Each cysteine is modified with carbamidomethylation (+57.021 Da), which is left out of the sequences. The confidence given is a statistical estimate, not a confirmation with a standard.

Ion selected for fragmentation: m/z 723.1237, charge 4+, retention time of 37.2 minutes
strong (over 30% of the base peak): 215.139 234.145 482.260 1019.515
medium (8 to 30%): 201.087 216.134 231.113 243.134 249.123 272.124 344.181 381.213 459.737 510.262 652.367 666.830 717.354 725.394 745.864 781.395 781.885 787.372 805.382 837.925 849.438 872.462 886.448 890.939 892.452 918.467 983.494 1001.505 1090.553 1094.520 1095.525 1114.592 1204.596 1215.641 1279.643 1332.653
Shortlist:
1. TLEFSDGRIPVIAGTGANATHEAVTFSK: secure
Share of listed intensity explained: 75%
Precursor neutral mass: 2888.466 Da
Order not fixed by the main ion series: T1-L2, F4-I9, P10-V11, I12-A13, G16-A17, A19-T20, H21-E22, A23-V24, S27-K28
Ions assigned: y2 at 234.145, y3 at 381.213, y4 at 482.260, y6 at 652.367, y8 at 918.467, y8 2+ at 459.737, y10 at 1090.553, y11 at 1204.596, y13 at 1332.653, y13 2+ at 666.830, y14 2+ at 717.354, y15 2+ at 745.864, y17 2+ at 837.925, y25 3+ at 849.438, y26 3+ at 892.452, b2 at 215.139, b3 at 344.181, b9 at 1019.515, b9 2+ at 510.262, b11 at 1215.641, y2-H2O at 216.134, b9-H2O at 1001.505, int(EA) at 201.087, int(TF-H2O) at 231.113, int(LE) at 243.134, int(TF) at 249.123

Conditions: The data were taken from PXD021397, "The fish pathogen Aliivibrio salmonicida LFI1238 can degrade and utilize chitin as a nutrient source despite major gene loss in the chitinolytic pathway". Taxonomy: Aliivibrio salmonicida LFI1238. Sample details: strain: LFI1238; medium: minimal medium with 1% beta-chitin as sole carbon source; time: mid-exponential phase. Digest: trypsin. Instrument: Q Exactive; fragmentation: HCD.